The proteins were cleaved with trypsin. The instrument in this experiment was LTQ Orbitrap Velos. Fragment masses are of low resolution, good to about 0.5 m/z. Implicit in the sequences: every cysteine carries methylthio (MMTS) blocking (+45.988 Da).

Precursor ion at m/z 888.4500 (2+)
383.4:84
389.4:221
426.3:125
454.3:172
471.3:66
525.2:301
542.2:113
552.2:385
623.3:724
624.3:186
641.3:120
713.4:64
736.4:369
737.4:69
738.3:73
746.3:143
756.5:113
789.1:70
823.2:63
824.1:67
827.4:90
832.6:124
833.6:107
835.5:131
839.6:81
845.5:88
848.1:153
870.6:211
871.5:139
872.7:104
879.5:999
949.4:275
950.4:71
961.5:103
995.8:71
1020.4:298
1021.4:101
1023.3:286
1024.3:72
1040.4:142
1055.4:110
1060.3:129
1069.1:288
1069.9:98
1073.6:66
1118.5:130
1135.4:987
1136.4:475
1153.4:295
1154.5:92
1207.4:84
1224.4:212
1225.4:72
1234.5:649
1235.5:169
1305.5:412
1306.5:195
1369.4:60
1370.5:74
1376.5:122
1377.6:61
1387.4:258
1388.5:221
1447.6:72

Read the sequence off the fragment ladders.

The uncharged mass of the precursor at m/z 888.4500 (2+) is 1774.885 Da.

Stepping through the y ions from the C-terminus, beginning from water plus a proton (19.018):
y(n) 552.2: +533.2 = residues left unassigned
y(n) 623.3: +71.1 = A
y(n) 736.4: +113.1 = L/I
y(n) 835.5: +99.1 = V
y(n) 949.4: +113.9 = N
y(n) 1020.4: +71.0 = A
y(n) 1135.4: +115.0 = D
y(n) 1234.5: +99.1 = V
y(n) 1305.5: +71.0 = A
y(n) 1376.5: +71.0 = A
y(n) 1447.6: +71.1 = A
Spacing between the final y ion and MH+: 328.3 = residues left unassigned

Take a proton (1.007) as the start and read the b series from the N-terminus:
b(n) 471.3: +470.3 = residues left unassigned
b(n) 542.2: +70.9 = A
b(n) 641.3: +99.1 = V
b(n) 827.4: +186.1 = maybe W, or A + D, or E + G, or S + V; order not shown
b(n) 1040.4: +213.0 = maybe G + R, or N + V; order not shown
b(n) 1153.4: +113.0 = L/I
b(n) 1224.4: +71.0 = A
b(n) 1387.4: +163.0 = Y
The gap from the last b ion to the whole peptide (MH+, less water) is 370.5, which corresponds to residues left unassigned

Sequence with mass gaps: [gap 328.3]AAAVDANVLAY[gap 370.5]. L stands for leucine or isoleucine, which have the same mass.

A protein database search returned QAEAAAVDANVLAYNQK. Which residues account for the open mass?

Gap 328.3 -> QAE (328.138)
Gap 370.5 -> NQK (370.196)
Its calculated mass is 1774.885 Da, and the precursor gives 1774.885.

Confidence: high
Ion assignments:
471.3  b5
525.2  b6-NH3
542.2  b6
552.2  y4
623.3  y5
641.3  b7
736.4  y6
737.4  y6 isotope
738.3  b8-H2O
789.1  y15(2+)
827.4  b9
835.5  y7
879.5  p-H2O(2+)
949.4  y8
950.4  y8 isotope
1020.4  y9
1021.4  y9 isotope
1023.3  b11-NH3
1024.3  b11-NH3 isotope
1040.4  b11
1135.4  y10
1136.4  y10 isotope
1153.4  b12
1154.5  b12 isotope
1207.4  b13-NH3
1224.4  b13
1225.4  b13 isotope
1234.5  y11
1235.5  y11 isotope
1305.5  y12
1306.5  y12 isotope
1369.4  b14-H2O
1370.5  b14-NH3
1376.5  y13
1377.6  y13 isotope
1387.4  b14
1388.5  b14 isotope
1447.6  y14